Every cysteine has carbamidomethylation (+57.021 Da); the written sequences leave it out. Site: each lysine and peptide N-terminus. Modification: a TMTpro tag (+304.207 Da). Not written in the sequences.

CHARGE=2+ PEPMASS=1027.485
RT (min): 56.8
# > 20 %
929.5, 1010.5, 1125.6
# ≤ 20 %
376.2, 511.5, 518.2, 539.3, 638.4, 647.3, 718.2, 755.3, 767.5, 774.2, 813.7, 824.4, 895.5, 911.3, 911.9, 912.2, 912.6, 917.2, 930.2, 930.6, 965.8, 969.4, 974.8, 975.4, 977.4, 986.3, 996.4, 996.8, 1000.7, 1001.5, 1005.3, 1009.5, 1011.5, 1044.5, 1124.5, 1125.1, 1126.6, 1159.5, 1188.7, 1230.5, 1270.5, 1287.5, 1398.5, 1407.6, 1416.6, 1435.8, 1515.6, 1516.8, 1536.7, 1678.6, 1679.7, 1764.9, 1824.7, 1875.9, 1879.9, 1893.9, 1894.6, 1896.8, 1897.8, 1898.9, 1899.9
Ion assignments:
y4 518.2
y5 647.3
y6 718.2
y8 929.5
y9 1044.5
y10 1159.5
y11 1230.5
y12 1287.5
y13 1416.6
y14 1515.6
y15 1678.6
b1 376.2
b2 539.3
b3 638.4
b4 767.5
b6 895.5
b7 1010.5
b8 1125.6
b11 1407.6
b12 1536.7
b14 1764.9
b15 1879.9
y12-NH3 1270.5
y13-H2O 1398.5
a2 511.5
b7 isotope 1011.5
b8 isotope 1126.6
y15 isotope 1679.7
Rank 1: AYVEGADDPNAELDDR, almost certain
Formula: C80[13C]7H133N21[15N]2O34; Theoretical neutral mass: 2052.9561 Da; Source protein: DNA topoisomerase 1 (topA, A0ABY3WE57); Observed mass: 2052.955 Da; Residues whose order the peaks leave open: P9-N10, L13-D14

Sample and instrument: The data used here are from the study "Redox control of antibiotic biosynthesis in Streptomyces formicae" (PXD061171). The sample is from Streptomyces formicae. Recorded for this sample: material: whole-cell biomass; medium: SFM agar; time: 5 days growth. Cleavage enzyme: trypsin. Acquisition details: instrument Orbitrap Eclipse, fragmentation CID. Fragments were measured at unit resolution, so match them within 0.5 m/z.